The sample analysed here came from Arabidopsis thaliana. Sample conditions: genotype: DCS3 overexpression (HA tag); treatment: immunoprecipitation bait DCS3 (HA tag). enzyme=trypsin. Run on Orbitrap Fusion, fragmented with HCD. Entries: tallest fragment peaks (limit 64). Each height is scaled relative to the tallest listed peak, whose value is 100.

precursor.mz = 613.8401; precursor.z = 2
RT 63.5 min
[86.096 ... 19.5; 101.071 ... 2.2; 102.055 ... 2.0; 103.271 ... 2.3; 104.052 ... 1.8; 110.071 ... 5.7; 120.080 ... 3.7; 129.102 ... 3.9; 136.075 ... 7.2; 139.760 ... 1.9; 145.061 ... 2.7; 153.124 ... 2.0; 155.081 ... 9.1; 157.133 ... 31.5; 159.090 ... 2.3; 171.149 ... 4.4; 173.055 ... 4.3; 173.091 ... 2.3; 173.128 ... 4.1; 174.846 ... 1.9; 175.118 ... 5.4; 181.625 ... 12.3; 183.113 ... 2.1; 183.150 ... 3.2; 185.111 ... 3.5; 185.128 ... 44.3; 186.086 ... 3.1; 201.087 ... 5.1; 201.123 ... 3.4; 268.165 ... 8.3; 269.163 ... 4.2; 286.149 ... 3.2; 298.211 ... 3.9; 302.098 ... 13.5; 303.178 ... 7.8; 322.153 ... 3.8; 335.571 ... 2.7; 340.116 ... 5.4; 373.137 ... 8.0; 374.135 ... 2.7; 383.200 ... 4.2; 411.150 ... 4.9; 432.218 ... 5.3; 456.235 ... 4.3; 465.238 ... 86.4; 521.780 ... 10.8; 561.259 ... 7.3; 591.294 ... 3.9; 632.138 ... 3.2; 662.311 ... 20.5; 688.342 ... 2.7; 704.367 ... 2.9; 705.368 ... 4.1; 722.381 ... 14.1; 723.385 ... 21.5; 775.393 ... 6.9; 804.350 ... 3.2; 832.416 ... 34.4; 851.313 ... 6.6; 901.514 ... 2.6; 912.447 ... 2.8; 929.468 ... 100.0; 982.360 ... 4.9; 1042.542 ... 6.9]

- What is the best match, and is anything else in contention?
  AILPGLTEEQR
Match probability: 99%
Not ruled out: none found

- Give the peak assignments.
  imm L/I 86.096; imm Q 101.071; imm E 102.055; internal-PG 155.081; a2+ 157.133; y1+ 175.118; b2+ 185.128; internal-LPG 268.165; y2-NH3+ 286.149; b3+ 298.211; y2+ 303.178; y3+ 432.218; y8-H2O++ 456.235; y8++ 465.238; y9++ 521.780; y4+ 561.259; y5+ 662.311; y6+ 775.393; y7+ 832.416; y8-NH3+ 912.447; y8+ 929.468; y9+ 1042.542